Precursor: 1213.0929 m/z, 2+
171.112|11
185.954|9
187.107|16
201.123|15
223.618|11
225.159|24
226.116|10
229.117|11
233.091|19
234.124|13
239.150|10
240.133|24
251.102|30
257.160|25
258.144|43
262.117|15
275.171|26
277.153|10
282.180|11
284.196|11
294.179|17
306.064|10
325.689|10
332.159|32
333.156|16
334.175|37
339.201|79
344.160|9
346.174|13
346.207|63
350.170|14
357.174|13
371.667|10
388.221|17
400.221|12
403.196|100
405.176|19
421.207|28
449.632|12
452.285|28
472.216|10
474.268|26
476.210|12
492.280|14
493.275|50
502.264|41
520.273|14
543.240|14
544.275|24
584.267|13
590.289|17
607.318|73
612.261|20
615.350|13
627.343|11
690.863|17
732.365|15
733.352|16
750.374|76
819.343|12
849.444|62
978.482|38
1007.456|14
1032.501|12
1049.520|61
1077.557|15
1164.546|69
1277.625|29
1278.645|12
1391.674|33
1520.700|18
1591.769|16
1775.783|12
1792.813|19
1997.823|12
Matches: {"GLYSVLSNAENLDAEVE(me)NFAQK": "probable, 90%"}
PTMs: methylation on E17 | Error: -4.0 ppm | Share of listed intensity explained: 68% | From protein: Enoyl-CoA hydratase/isomerase (Fjoh_0598, A5FME3) | Position in protein: 181-202 | Precursor neutral mass: 2424.171 Da
Peaks accounted for: 171.112: b2, 187.107: int SV, 201.123: int LS, 229.117: int LD, 233.091: int YS-H2O, 234.124: int NF-CO, 251.102: int YS, 257.160: y2-H2O, 258.144: y2-NH3, 262.117: int NF, 275.171: y2, 277.153: int LY, 332.159: int YSV-H2O, 333.156: int NFA, 334.175: b3, 346.207: y3, 350.170: int YSV, 357.174: int ENL, 403.196: b4-H2O, 405.176: int E(me)NF, 421.207: b4, 476.210: int E(me)NFA, 492.280: a5, 493.275: y4, 502.264: b5-H2O, 520.273: b5, 590.289: y5-NH3, 607.318: y5, 615.350: b6-H2O, 732.365: y6-H2O, 733.352: y6-NH3, 750.374: y6, 849.444: y7, 978.482: y8, 1032.501: y9-NH3, 1049.520: y9, 1164.546: y10, 1277.625: y11, 1391.674: y12, 1792.813: y16

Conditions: organism=Flavobacterium johnsoniae UW101. The sample: strain: UW101; material: soluble fraction; extract: SDS-PAGE gel bands, trypsin digest. The proteins had been digested by trypsin. Spectra from Orbitrap Fusion Lumos.